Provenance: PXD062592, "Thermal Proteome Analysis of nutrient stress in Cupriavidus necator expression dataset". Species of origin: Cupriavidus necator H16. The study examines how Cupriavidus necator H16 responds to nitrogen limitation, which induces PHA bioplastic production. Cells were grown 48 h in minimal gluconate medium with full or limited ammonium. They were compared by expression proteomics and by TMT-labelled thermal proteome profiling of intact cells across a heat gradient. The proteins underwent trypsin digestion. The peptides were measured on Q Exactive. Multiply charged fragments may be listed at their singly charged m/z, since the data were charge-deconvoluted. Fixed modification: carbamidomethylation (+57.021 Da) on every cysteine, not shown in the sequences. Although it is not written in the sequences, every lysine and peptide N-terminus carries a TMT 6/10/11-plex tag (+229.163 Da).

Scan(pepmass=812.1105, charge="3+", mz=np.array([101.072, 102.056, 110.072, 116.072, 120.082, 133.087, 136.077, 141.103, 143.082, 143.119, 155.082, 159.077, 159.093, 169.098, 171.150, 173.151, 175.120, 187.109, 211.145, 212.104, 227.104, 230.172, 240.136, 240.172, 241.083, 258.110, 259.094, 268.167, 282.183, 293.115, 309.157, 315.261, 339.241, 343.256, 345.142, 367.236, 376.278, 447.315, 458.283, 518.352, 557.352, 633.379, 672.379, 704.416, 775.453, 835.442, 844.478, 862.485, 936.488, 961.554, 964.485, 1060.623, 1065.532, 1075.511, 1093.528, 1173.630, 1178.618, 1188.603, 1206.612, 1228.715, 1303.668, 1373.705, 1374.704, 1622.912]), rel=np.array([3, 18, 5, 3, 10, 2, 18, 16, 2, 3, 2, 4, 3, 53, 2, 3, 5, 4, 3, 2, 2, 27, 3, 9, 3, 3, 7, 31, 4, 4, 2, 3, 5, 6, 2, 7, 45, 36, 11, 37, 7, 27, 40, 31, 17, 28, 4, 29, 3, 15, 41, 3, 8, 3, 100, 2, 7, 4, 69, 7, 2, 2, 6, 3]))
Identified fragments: imm E at 102.056; imm Y at 136.077; internal-PA-28 at 141.103; internal-AA at 143.082; internal-SA at 159.077; internal-PA at 169.098; internal-VS at 187.109; internal-LP at 211.145; whole tag at 230.172; internal-EE-18 at 241.083; internal-AAD at 258.110; internal-EE at 259.094; internal-PAV at 268.167; internal-LPA at 282.183; internal-YE at 293.115; a1 at 315.261; b1 at 343.256; internal-SAAD at 345.142; internal-PAVV at 367.236; y1 at 376.278; y2 at 447.315; b2 at 458.283; y3 at 518.352; b3 at 557.352; y4 at 633.379; b4 at 672.379; y5 at 704.416; y6 at 775.453; b5 at 835.442; y7-18 at 844.478; y7 at 862.485; a6 at 936.488; y8 at 961.554; b6 at 964.485; y9 at 1060.623; a7 at 1065.532; b7-18 at 1075.511; b7 at 1093.528; a8 at 1178.618; b8-18 at 1188.603; b8 at 1206.612; y11 at 1228.715; b9 at 1303.668; b10 at 1374.704
Proposed sequence: IDVDYEELPAVVSAADAAK
Certainty: high
PTMs: only the fixed ones
Formula: C103[13C]8H178N22[15N]2O36
Monoisotopic mass: 2433.3045 Da
Explained intensity: 92%
Backbone bonds with an ion: 18 of 18
Organism: Cupriavidus necator